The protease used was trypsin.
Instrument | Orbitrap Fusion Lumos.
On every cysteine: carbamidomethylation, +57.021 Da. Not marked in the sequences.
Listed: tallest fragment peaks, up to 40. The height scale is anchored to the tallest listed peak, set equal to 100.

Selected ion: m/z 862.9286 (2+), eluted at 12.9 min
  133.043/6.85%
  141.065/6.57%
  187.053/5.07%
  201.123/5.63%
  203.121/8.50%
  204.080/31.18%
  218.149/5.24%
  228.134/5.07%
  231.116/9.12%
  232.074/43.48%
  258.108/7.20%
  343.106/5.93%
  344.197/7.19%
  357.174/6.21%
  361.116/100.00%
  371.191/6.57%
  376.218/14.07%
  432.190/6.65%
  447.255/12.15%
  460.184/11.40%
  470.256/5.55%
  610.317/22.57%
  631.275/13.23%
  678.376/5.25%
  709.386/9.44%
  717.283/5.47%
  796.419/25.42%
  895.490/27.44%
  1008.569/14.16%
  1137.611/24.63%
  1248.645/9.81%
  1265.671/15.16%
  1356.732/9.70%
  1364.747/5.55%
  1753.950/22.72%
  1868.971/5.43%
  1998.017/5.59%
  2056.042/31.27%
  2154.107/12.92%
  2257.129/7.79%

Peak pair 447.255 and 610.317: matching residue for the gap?
The separation is 163.062, consistent with tyrosine (Y) at residue mass 163.063.

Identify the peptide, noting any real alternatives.
1) CAEVQEIVSVYASAAK (0.99)

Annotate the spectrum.
ion	m/z
b3	361.116
b2	232.074
a2	204.080
y9	895.490
y8	796.419
y11	1137.611
y6	610.317
y12	1265.671
y10	1008.569
y4	376.218
y5	447.255
b4	460.184
y12-NH3	1248.645
y7	709.386
internal-QE	258.108
a1	133.043
a4	432.190
internal-QEI	371.191
internal-EVQ	357.174
b3-H2O	343.106
y2-NH3	201.123
internal-VQEI	470.256
y13	1364.747
b6	717.283
y2	218.149
internal-VQ	228.134

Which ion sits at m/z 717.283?
m/z 717.283, ion b6, the first 6 residues (CAEVQE), charge 1+.